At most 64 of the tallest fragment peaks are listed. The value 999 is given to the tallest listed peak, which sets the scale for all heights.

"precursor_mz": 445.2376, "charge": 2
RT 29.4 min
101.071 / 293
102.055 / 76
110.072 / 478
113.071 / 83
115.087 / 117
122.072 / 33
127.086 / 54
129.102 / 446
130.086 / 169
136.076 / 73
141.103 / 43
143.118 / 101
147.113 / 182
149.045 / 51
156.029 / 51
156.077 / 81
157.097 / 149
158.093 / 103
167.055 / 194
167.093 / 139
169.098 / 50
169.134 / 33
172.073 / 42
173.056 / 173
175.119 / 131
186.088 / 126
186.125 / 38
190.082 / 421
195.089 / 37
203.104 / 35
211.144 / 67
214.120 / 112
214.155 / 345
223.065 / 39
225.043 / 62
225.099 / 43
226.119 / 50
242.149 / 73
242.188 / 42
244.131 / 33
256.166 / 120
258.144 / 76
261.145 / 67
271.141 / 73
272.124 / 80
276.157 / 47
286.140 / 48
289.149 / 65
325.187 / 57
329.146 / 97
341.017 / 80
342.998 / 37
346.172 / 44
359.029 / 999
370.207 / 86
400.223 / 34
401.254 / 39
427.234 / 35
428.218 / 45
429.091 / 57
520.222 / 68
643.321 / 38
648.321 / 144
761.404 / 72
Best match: (+57.02)-ALKDEEK
Assignment confidence: 70%
Precursor neutral mass: 888.461 Da
Marked peaks:
101.071 → a1
102.055 → imm. E
129.102 → y1-H2O
130.086 → y1-NH3
147.113 → y1
214.155 → a2
242.149 → b2
258.144 → y2-H2O
276.157 → y2
520.222 → y4
648.321 → y5
761.404 → y6

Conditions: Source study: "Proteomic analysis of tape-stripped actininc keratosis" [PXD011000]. Organism(s): Homo sapiens. Tape-stripped stratum corneum; RapiGest extraction with sonication and heating, TCEP reduction, iodoacetamide alkylation, trypsin digestion, Oasis HLB desalting; label-free LC-MS/MS on Q Exactive. The sample: material: skin stratum corneum (tape strip); clinical group: normal skin. Protease: trypsin. The peptide ions were fragmented by HCD; the mass spectrometer was Q Exactive.